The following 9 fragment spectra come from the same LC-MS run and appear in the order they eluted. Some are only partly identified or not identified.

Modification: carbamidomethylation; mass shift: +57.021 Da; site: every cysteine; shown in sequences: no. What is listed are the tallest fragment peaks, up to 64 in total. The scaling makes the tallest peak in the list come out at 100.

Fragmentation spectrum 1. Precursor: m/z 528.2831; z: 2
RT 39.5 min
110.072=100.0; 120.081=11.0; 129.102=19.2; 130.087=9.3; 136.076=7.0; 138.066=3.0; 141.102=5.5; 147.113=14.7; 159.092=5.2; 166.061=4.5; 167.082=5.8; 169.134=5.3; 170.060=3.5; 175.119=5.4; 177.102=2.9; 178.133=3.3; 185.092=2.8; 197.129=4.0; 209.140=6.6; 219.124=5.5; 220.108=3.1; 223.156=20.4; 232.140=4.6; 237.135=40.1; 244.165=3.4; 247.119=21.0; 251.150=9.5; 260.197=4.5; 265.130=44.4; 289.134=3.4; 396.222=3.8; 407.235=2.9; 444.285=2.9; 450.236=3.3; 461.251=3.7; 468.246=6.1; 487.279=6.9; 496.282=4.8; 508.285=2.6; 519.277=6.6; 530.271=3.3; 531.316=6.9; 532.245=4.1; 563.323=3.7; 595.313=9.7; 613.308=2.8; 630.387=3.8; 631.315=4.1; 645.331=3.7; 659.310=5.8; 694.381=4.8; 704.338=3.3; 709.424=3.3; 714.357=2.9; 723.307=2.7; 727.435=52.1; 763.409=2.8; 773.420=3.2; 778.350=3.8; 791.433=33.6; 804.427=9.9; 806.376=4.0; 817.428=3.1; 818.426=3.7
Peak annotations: immonium H = 110.07; y1-H2O = 129.10; y1-NH3 = 130.09; y1 = 147.11; int. PV-CO = 169.13; int. PV = 197.13; a2 = 237.14; b2-H2O = 247.12; y2 = 260.20; b2 = 265.13; y7 2+ = 396.22; y3 = 407.24; y4-CH4SO = 444.29; b4 = 461.25; prec-CH4SO 2+ = 496.28; y4 = 508.29; prec-H2O 2+ = 519.28; b5-H2O = 530.27; y5-CH4SO = 531.32; int. PVSTM[+15.9949] = 532.25; y5 = 595.31; y6-CH4SO = 630.39; b6-H2O = 631.32; int. PVSTM[+15.9949]I = 645.33; y6 = 694.38; y7-CH4SO = 727.44; y7-H2O = 773.42; b7-H2O = 778.35; y7 = 791.43
Call: [+27.9949]-VHPVSTM[+15.9949]IK
Certainty: 0.85
Close rivals: something unlisted 0.15
Formula: C46H78N12O14S
Organism: Homo sapiens

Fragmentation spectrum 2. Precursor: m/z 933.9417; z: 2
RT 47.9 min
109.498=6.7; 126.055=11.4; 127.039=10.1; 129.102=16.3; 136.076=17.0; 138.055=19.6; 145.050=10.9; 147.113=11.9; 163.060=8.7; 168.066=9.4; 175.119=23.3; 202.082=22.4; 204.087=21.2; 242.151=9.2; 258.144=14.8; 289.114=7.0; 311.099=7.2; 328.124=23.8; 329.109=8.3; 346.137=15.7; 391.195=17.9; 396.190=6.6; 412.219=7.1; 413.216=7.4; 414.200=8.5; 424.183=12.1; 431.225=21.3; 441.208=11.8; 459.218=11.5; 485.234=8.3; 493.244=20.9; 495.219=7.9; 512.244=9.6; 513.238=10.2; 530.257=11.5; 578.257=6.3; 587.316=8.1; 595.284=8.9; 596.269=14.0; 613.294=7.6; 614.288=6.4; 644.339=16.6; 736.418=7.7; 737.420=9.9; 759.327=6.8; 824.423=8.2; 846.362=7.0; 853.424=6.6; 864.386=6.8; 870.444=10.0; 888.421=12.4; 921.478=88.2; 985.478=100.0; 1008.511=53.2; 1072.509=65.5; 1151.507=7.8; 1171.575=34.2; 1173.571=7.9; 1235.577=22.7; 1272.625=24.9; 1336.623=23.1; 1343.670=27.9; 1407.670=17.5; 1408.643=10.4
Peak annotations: immonium Y = 136.08; y1 = 175.12; b2 = 202.08; int. GLA = 242.15; int. SGL = 258.14; b3 = 289.11; b4-H2O = 328.12; b4-NH3 = 329.11; b4 = 346.14; y3 = 391.20; a5 = 431.23; b5-H2O = 441.21; b5 = 459.22; y9 2+ = 493.24; b6-H2O = 512.24; b6-NH3 = 513.24; b6 = 530.26; y5 = 587.32; b7-H2O = 613.29; b7-NH3 = 614.29; y6 = 644.34; y8-CH4SO = 824.42; b9-NH3 = 864.39; y8 = 888.42; y9-CH4SO = 921.48; y9 = 985.48; y10-CH4SO = 1008.51; y10 = 1072.51; y11-CH4SO = 1171.58; y11 = 1235.58; y12-CH4SO = 1272.63; y12 = 1336.62; y13 = 1407.67
Call: SNSGLATYSPPM[+15.9949]GPVSER at M+1
Certainty: 0.98
Close rivals: none found
Formula: C78H124N22O29S
Organism: Homo sapiens

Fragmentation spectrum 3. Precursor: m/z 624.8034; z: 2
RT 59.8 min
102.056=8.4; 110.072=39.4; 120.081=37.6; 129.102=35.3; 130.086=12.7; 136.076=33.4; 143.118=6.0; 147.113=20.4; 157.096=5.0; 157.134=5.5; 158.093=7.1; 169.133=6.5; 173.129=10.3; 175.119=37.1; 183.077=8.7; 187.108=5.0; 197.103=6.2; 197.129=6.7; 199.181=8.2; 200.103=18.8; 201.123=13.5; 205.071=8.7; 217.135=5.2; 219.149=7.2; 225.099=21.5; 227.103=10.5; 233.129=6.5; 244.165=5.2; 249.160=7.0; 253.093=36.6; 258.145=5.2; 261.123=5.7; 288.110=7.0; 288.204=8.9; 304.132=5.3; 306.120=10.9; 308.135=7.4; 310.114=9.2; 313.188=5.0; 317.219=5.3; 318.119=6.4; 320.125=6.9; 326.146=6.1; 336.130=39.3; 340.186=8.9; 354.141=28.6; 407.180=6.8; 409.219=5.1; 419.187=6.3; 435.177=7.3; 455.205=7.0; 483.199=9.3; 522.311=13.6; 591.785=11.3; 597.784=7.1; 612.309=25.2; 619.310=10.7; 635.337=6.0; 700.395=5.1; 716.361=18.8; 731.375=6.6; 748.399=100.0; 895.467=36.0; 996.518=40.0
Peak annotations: immonium E = 102.06; immonium H = 110.07; immonium F = 120.08; immonium Y = 136.08; y1-NH3 = 158.09; y1 = 175.12; a2 = 225.10; int. PE = 227.10; b2 = 253.09; a3 = 326.15; b3-H2O = 336.13; int. PEL = 340.19; b3 = 354.14; y3 = 409.22; b4-H2O = 483.20; y6-NH3 = 731.38; y6 = 748.40; y7 = 895.47; y8 = 996.52
Call: [+27.9949]-SHTFPELAYR
Certainty: 0.75
Close rivals: S[+27.9949]HTFPELAYR 0.10
Too few site-determining ions to place the modification firmly.
Organism: Homo sapiens

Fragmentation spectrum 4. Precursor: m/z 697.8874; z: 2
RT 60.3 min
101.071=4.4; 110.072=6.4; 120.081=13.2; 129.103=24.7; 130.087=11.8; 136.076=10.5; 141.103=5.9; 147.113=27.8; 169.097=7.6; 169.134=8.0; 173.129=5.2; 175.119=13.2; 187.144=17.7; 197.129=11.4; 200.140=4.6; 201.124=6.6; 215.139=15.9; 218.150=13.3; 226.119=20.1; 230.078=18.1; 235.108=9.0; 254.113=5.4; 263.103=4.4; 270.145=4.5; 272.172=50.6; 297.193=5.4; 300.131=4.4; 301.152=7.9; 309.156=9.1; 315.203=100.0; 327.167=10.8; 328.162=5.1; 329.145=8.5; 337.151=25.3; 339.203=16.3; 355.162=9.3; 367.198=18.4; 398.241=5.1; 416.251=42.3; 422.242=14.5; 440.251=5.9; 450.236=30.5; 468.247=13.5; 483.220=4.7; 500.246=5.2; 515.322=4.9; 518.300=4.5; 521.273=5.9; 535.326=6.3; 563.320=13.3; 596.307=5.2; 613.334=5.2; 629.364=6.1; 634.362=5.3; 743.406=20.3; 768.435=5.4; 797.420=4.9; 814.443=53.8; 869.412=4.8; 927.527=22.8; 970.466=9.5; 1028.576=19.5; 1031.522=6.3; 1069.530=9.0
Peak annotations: y1-H2O = 129.10; y1-NH3 = 130.09; int. PA-CO = 141.10; y1 = 147.11; int. PA = 169.10; int. LT-CO = 187.14; int. LT-H2O = 197.13; y2-H2O = 200.14; y2-NH3 = 201.12; int. LT = 215.14; y2 = 218.15; a3 = 226.12; b3 = 254.11; int. TPA = 270.15; y3-H2O = 297.19; int. ANN = 300.13; y3 = 315.20; int. NNV = 328.16; a4 = 339.20; b4 = 367.20; y4-H2O = 398.24; y4 = 416.25; a5 = 440.25; b5-H2O = 450.24; b5 = 468.25; y5 = 515.32; b6-H2O = 563.32; y6 = 629.36; b7-H2O = 634.36; y7 = 743.41; y8-NH3 = 797.42; y8 = 814.44; y9 = 927.53; y10 = 1028.58
Call: D[-18.0106]GVLTLANNVTPAK
Certainty: 0.85
Close rivals: something unlisted 0.15
Formula: C61H103N17O20
Organism: Homo sapiens

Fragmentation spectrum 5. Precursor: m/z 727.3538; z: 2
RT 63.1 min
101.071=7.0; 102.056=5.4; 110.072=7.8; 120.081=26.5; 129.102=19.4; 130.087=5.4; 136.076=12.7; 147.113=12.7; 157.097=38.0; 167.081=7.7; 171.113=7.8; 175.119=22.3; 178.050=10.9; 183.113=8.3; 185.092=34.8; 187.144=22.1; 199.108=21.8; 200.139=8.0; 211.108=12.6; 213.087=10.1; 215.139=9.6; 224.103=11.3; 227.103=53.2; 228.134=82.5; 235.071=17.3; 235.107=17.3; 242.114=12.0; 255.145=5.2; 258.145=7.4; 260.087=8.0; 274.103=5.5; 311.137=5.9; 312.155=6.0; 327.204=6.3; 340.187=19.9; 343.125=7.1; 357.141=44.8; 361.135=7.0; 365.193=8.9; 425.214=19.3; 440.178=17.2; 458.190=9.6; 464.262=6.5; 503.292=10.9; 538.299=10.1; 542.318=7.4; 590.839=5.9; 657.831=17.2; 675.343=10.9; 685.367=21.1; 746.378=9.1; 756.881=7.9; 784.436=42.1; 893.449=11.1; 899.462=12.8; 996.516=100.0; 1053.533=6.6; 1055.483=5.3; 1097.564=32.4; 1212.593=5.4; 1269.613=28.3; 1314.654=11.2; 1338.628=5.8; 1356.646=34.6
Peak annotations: immonium F = 120.08; immonium Y = 136.08; a2 = 157.10; b2-H2O = 167.08; int. TP-CO = 171.11; y1 = 175.12; b2 = 185.09; int. TP = 199.11; int. PD = 213.09; b3-H2O = 224.10; b3 = 242.11; int. SGD = 260.09; int. GDT = 274.10; int. PDV = 312.16; b4 = 357.14; int. SGDT = 361.14; y3 = 425.21; b5-H2O = 440.18; b5 = 458.19; y4 = 538.30; y5 = 685.37; y6 = 784.44; y7 = 899.46; y8 = 996.52; y9 = 1097.56; y10 = 1212.59; y11 = 1269.61; y12-H2O = 1338.63; y12 = 1356.65
Call: PSGDTPDVFISYR
Certainty: 0.99
Close rivals: none found
Formula: C65H96N16O22
Organism: Homo sapiens

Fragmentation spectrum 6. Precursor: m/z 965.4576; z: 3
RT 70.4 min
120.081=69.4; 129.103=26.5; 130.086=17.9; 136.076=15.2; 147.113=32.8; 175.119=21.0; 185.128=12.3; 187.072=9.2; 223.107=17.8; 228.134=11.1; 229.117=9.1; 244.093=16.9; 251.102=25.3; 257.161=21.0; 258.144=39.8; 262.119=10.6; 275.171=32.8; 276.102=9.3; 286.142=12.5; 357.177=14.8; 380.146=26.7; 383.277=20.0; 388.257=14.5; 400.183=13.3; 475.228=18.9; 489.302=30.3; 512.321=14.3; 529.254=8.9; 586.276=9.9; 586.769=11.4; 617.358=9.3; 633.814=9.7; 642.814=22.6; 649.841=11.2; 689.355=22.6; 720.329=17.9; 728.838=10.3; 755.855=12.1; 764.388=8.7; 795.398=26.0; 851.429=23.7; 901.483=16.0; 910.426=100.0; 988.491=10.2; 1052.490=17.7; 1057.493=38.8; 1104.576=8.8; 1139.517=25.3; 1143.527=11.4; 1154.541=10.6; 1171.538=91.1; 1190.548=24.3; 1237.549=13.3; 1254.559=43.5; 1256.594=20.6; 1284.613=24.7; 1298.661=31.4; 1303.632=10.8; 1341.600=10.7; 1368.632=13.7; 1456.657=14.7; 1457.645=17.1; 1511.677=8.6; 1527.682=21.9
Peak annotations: immonium F = 120.08; y1-H2O = 129.10; y1-NH3 = 130.09; y1 = 147.11; int. AL = 185.13; int. GE = 187.07; int. NL = 228.13; int. LD = 229.12; int. GDA = 244.09; y2-H2O = 257.16; y2-NH3 = 258.14; int. FN = 262.12; y2 = 275.17; int. M[+15.9949]Q = 276.10; int. LGD = 286.14; int. LGDA = 357.18; b3 = 383.28; y3 = 388.26; int. NLGD = 400.18; y4 = 489.30; b4 = 512.32; b9 2+ = 529.25; b10 2+ = 586.28; y5 = 617.36; b11-H2O 2+ = 633.81; b11 2+ = 642.81; b13-NH3 2+ = 720.33; b13 2+ = 728.84; b14-NH3 2+ = 755.86; y6 = 764.39; b7 = 795.40; y7 = 851.43; b8 = 910.43; y9 = 1052.49; b9 = 1057.49; y10 = 1139.52; y21 2+ = 1143.53; b10 = 1171.54; y11-NH3 = 1237.55; y11 = 1254.56; b11 = 1284.61; b13 = 1456.66; b14 = 1527.68
Call: RLLED[-18.0106]GEDFNLGDALDSSNSM[+15.9949]QTIQK
Certainty: 0.70
Close rivals: RLLEDGE[-18.0106]DFNLGDALDSSNSM[+15.9949]QTIQK 0.10; something unlisted 0.20
Too few site-determining ions to place the modification firmly.
Organism: Homo sapiens

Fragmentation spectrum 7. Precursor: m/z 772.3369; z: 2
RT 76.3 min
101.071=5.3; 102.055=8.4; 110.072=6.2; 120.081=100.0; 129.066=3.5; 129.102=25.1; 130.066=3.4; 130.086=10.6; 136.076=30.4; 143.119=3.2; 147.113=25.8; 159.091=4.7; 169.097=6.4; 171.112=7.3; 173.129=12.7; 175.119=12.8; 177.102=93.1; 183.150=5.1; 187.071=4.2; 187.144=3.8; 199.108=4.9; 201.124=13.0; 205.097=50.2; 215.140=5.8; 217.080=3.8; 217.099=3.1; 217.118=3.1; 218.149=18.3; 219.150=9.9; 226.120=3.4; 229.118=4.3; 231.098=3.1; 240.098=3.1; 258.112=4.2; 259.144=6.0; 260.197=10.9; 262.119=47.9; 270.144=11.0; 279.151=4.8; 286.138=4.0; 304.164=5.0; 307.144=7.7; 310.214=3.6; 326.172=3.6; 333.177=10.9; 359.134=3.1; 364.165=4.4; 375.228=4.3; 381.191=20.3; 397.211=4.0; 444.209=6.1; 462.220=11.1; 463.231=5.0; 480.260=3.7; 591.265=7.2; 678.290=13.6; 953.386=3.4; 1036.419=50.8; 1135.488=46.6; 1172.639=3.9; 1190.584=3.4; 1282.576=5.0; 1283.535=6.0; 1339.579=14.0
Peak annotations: immonium E = 102.06; immonium F = 120.08; y1-H2O = 129.10; y1-NH3 = 130.09; y1 = 147.11; a2 = 177.10; int. DA = 187.07; y2-NH3 = 201.12; b2 = 205.10; int. SE = 217.08; y2 = 218.15; b3 = 262.12; int. GFV = 304.16; y3 = 333.18; int. D[-18.0106]FN = 359.13; y4-H2O = 444.21; y4 = 462.22; y5 = 591.27; y6 = 678.29; y9 = 1036.42; y10 = 1135.49; y12 = 1339.58
Call: GFGFVD[-18.0106]FNSEEDAK
Certainty: 0.85
Close rivals: something unlisted 0.15
Formula: C70H94N16O24
Organism: Homo sapiens

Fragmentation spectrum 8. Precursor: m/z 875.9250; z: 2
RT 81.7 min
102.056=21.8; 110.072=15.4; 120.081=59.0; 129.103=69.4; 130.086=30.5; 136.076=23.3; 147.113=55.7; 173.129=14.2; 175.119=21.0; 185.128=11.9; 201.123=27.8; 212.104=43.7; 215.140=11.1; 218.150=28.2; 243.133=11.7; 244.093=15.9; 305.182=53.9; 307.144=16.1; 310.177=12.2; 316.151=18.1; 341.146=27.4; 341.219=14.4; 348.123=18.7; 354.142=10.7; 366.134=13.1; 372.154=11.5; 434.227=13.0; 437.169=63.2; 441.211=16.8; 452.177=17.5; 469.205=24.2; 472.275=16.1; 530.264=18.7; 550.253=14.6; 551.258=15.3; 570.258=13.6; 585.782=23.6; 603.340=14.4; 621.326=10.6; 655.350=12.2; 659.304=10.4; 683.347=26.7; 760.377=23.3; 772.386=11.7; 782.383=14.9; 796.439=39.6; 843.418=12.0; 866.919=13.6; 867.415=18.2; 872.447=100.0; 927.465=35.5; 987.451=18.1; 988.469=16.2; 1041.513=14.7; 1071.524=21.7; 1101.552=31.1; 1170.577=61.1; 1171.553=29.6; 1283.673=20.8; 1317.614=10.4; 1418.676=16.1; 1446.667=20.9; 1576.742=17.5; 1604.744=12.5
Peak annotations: immonium E = 102.06; immonium F = 120.08; y1-H2O = 129.10; y1-NH3 = 130.09; y1 = 147.11; y2-NH3 = 201.12; y2 = 218.15; y3 = 305.18; b3-NH3 = 354.14; y4 = 434.23; y8-H2O 2+ = 469.21; b5 = 570.26; b10 2+ = 585.78; a6 = 655.35; b11 2+ = 659.30; b6 = 683.35; b7 = 796.44; prec-H2O 2+ = 866.92; prec-NH3 2+ = 867.42; b8 = 927.47; b9 = 1041.51; b10 = 1170.58; b11 = 1317.61; a12 = 1418.68; b12 = 1446.67; a14 = 1576.74; b14 = 1604.74
Call: [+27.9949]-RGEAQLLMNEFESAK
Certainty: 0.40
Close rivals: something unlisted 0.60

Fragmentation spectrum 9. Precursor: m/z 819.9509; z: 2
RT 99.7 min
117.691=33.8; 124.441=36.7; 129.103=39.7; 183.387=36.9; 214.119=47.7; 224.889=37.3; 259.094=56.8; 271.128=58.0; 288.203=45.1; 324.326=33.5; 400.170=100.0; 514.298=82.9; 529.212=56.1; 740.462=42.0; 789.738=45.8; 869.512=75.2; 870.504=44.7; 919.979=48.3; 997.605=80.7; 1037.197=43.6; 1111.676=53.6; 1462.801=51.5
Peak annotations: int. EE = 259.09; b2 = 271.13; y2 = 288.20; b3 = 400.17; y4 = 514.30; b4 = 529.21; y6 = 740.46; y7 = 869.51; y8 = 997.61
Call: [+27.9949]-EIEELKELLPEIR
Certainty: 0.90
Close rivals: none found
Formula: C73H123N17O25
Organism: Homo sapiens

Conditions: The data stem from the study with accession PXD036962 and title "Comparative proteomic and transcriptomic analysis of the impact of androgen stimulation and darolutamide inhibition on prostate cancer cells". Species: Homo sapiens. Sample conditions: strain: VCaP; material: prostate cancer cell line. The proteins were cleaved with trypsin. Spectra were recorded on Q Exactive Plus using HCD fragmentation.